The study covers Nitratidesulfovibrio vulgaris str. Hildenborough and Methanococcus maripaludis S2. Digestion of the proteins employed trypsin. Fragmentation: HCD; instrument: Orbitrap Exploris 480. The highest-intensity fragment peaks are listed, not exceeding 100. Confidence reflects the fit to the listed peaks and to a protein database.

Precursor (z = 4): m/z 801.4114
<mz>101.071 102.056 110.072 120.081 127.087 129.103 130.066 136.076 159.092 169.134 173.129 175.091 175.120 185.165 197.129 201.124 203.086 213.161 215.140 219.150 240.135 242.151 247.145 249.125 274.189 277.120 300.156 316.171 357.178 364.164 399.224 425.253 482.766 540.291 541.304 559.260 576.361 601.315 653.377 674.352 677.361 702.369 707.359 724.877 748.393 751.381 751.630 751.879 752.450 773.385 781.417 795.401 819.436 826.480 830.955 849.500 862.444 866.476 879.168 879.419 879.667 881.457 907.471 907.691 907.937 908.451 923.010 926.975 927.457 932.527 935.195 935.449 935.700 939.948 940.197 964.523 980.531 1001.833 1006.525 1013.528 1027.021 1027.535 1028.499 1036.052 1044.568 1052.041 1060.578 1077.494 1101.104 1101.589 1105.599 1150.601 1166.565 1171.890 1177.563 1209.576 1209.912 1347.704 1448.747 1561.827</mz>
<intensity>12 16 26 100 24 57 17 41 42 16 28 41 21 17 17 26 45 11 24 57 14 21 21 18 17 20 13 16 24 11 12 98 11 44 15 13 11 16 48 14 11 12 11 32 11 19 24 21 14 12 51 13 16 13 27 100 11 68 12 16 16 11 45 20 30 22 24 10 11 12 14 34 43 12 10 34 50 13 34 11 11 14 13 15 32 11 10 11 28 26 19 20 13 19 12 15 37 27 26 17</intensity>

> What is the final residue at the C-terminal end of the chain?
Arginine, symbol R.

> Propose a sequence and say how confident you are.
- LSPEHIAALQKDFYFYEWDPVLHEVR, probability 99%

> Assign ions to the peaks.
Imm-Q 101.071
Imm-E 102.056
Imm-H 110.072
Imm-F 120.081
Imm-Y 136.076
Imm-W 159.092
a2 173.129
y1 175.120
b2 201.124
y2 274.189
int. PEH 364.164
y7^2 425.253
y8^2 482.766
y4 540.291
y5 653.377
b6 677.361
b7 748.393
y24^4 751.381
y24^4 M+1 751.630
y24^4 M+2 751.879
y6 752.450
y12^2 795.401
b8 819.436
y7 849.500
b9 932.527
y8 964.523
b17^2 1027.021
b10 1060.578
y9 1150.601
b19^2 1177.563